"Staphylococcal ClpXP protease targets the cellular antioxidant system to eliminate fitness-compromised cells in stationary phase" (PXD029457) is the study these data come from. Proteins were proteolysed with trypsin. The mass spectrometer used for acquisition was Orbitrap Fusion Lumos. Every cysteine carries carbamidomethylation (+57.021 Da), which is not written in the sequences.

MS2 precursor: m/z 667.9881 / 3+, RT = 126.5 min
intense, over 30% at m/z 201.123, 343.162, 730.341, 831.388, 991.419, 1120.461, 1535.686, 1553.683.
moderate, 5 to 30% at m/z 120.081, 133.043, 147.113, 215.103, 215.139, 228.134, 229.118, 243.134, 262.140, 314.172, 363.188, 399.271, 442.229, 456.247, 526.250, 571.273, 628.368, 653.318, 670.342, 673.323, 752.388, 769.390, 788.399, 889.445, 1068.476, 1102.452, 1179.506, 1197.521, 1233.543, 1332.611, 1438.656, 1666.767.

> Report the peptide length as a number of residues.
17 residues.

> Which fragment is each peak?
y1: 147.113
y2: 262.140
y3: 363.188
y4: 526.250
y5: 673.323
y6: 730.341
y7: 831.388
y8: 991.419
y9: 1120.461
y10: 1233.543
y11: 1332.611
b2: 229.118
b3: 343.162
b4: 456.247
b5: 571.273
b6: 670.342
y9-H2O: 1102.452
b6-NH3: 653.318
b7-NH3: 752.388
a2: 201.123
internal DV: 215.103
internal LE-CO: 215.139
internal LN: 228.134
internal LE: 243.134
internal DVV: 314.172
internal NIDV: 442.229
immonium F: 120.081
immonium C(cam): 133.043

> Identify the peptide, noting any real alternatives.
DLNIDVVLECTGFYTDK
Probability correct: 99%
Close rivals: -

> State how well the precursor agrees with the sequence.
From the calculated m/z, 667.9873, an error of +1.2 ppm follows.